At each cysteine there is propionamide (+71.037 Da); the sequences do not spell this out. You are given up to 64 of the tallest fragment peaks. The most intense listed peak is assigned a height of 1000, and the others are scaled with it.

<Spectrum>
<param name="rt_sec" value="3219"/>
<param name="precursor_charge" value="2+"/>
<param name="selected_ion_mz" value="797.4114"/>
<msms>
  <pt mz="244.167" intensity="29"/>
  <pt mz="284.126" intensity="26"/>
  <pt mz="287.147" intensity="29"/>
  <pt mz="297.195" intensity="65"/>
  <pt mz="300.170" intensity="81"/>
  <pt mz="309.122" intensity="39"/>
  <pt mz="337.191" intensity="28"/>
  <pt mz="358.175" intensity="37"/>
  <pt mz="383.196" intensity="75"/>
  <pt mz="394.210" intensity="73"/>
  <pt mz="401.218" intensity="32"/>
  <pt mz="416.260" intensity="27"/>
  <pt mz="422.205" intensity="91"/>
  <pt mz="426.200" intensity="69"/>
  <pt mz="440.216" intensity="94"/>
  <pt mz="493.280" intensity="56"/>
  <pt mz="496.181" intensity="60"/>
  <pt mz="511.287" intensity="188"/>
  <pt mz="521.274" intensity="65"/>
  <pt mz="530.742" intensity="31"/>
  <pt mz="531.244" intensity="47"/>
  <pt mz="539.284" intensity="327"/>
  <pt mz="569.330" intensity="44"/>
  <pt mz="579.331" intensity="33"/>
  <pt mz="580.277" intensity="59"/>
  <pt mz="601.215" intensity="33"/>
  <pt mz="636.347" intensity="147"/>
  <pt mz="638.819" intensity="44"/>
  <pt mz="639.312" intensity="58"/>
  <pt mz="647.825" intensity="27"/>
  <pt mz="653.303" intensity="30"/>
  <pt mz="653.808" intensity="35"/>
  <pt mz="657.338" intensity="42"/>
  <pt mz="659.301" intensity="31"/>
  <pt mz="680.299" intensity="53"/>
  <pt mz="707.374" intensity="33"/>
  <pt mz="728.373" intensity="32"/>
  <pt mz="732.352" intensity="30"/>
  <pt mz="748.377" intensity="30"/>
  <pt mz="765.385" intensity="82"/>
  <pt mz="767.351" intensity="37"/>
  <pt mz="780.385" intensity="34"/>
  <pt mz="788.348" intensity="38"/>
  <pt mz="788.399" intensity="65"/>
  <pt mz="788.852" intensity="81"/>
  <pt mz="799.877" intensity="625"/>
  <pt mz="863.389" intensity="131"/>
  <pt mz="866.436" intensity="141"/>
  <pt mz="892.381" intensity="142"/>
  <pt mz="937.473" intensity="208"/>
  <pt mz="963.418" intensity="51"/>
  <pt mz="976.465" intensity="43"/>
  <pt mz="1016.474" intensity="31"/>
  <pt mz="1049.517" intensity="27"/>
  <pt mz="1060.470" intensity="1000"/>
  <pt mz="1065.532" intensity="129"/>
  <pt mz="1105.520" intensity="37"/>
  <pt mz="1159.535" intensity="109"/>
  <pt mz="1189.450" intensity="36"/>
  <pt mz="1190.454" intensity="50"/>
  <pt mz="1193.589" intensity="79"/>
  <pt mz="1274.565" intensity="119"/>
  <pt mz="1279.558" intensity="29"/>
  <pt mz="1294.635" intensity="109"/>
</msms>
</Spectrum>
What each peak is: y4 = 416.260 | y5 = 579.331 | y6 = 636.347 | y7 = 765.385 | y7++ = 383.196 | y8 = 866.436 | y9 = 937.473 | y10 = 1065.532 | y11 = 1193.589 | y12 = 1294.635 | y12++ = 647.825 | b2 = 300.170 | b3 = 401.218 | b5 = 657.338 | b6 = 728.373 | y12-H2O++ = 638.819 | y13-NH3++ = 732.352 | precursor-H2O++ = 788.399 | internal TQQ = 358.175
Best hit: LWTQQATEGYAGIR
Reliability: near certain
Next best: n/a
PTMs: none | Molecular formula: C71H108N20O22 | Theoretical neutral mass: 1592.7947 Da | Mass error: +8.5 ppm | Intensity explained: 25% | Bond coverage: 9 of 13 | Protein: Dystonin (DST, Q03001) | Termini: one end was not made by the enzyme

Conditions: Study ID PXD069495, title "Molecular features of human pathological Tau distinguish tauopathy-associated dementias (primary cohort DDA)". Organism of origin: Homo sapiens. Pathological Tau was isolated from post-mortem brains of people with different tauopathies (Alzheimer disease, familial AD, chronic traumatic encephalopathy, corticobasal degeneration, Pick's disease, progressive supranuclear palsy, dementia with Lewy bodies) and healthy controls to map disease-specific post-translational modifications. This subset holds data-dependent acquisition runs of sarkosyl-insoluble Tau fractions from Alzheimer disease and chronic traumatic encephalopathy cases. Recorded for this sample: material: cerebral cortex; clinical group: chronic traumatic encephalopathy; extract: sarkosyl-insoluble fraction. Proteins were proteolysed with trypsin. The instrument in this experiment was timsTOF Pro.